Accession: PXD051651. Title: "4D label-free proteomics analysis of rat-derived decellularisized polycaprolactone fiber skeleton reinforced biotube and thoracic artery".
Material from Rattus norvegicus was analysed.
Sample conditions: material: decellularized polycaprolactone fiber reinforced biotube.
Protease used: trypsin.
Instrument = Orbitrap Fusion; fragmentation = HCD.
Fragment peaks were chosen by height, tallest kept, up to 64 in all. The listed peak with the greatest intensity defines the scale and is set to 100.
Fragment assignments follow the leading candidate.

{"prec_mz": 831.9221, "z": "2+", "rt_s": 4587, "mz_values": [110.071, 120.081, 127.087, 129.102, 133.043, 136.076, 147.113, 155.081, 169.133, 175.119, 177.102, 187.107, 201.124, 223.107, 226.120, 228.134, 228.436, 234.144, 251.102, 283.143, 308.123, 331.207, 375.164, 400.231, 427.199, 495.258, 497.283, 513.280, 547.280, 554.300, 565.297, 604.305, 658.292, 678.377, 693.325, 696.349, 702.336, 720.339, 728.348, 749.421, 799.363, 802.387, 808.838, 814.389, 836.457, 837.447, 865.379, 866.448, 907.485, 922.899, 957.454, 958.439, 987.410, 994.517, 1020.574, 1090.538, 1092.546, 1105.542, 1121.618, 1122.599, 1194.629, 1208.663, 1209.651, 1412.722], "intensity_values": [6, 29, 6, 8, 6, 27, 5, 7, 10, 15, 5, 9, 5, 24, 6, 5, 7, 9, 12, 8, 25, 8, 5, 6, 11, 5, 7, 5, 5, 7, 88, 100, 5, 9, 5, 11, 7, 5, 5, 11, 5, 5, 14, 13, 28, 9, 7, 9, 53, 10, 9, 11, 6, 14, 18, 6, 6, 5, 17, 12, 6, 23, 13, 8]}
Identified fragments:
147.113,y1 +K
234.144,y2 +S
565.297,y5 +PAY
678.377,y6 +I
749.421,y7 +A
836.457,y8 +S
907.485,y9 +A
1020.574,y10 +I
1121.618,y11 +T
1208.663,y12 +S
1412.722,y14 +GF
251.102,b2 +SY
308.123,b3 +G
129.102,y1-H2O
547.280,y5-H2O
223.107,a2
120.081,Imm-F
136.076,Imm-Y
Peptide: SYGFSTIASAIPAYSK
Estimated probability: 0.99
Not ruled out: none
PTMs: none; Matched intensity: 47%; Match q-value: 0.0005; Precursor neutral mass: 1661.830 Da; Cleavage: one end was not made by the enzyme